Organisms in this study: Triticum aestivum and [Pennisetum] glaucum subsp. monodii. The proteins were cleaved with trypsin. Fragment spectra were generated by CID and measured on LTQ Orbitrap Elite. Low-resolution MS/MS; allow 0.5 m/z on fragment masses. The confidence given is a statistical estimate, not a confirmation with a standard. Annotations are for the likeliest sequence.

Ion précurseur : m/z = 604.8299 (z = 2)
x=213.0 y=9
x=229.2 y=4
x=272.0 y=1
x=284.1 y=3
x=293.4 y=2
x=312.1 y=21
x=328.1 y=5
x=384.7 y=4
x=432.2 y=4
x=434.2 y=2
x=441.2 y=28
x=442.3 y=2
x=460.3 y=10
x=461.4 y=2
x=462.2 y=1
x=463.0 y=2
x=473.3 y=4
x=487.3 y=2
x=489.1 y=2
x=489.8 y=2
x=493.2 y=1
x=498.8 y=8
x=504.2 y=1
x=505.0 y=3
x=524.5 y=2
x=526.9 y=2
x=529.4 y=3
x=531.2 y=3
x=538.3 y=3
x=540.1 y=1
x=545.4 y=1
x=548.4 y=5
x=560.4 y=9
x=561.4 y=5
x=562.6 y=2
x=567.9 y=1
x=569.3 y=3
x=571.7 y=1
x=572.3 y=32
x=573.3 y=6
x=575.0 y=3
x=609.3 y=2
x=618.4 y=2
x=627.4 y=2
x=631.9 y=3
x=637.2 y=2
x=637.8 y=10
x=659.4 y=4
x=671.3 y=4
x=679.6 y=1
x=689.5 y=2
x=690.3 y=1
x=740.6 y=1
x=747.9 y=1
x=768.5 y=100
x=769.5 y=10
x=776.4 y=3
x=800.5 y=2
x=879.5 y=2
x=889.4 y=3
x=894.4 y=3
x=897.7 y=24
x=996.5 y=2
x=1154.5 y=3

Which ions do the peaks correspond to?
572.3	y6
671.3	y7
768.5	y8
384.7	y8^2
897.7	y9
996.5	y10
498.8	y10^2
548.4	y11^2
213.0	b2
312.1	b3
441.2	b4
538.3	b5
637.2	b6
229.2	y2-17
879.5	y9-18
284.1	a3
609.3	a6
442.3	b4+i
573.3	y6+i
769.5	y8+i

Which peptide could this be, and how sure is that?
[+42.0106]-AVVEPVPGGDVK - very high, 99%

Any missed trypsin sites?
No site was missed.